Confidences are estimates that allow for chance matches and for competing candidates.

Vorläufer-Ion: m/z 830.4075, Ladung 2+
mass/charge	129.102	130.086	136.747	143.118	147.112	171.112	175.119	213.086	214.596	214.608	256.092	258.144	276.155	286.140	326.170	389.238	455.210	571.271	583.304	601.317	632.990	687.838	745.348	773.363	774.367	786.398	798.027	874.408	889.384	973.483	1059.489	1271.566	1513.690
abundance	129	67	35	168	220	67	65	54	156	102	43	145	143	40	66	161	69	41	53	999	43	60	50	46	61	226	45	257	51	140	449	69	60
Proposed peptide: AVN(deam)GTDKVTGDPDLEK
Est. probability: 0.99
Modifications: deamidation on N3; Theoretical neutral mass: 1658.7999 Da; Mass error: +0.3 ppm; Bond coverage: 9 of 15; Protein match: Collagen alpha-6(VI) chain (COL6A6, A0A2B4SLF6); Taxon: Stylophora pistillata; Observed mass: 1658.800 Da
Fragment ions: 129.102 y1-H2O; 130.086 y1-NH3; 143.118 a2; 147.112 y1; 171.112 b2; 213.086 DP internal; 258.144 a3; 276.155 y2; 286.140 b3; 326.170 PDL internal; 389.238 y3; 455.210 PDLE internal; 583.304 y5-H2O; 601.317 y5; 687.838 y13++; 745.348 y14++; 773.363 y7; 786.398 b8; 874.408 y8; 973.483 y9; 1059.489 b11; 1271.566 b13; 1513.690 b15

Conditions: Digested with trypsin. Spectrometer: Q Exactive HF.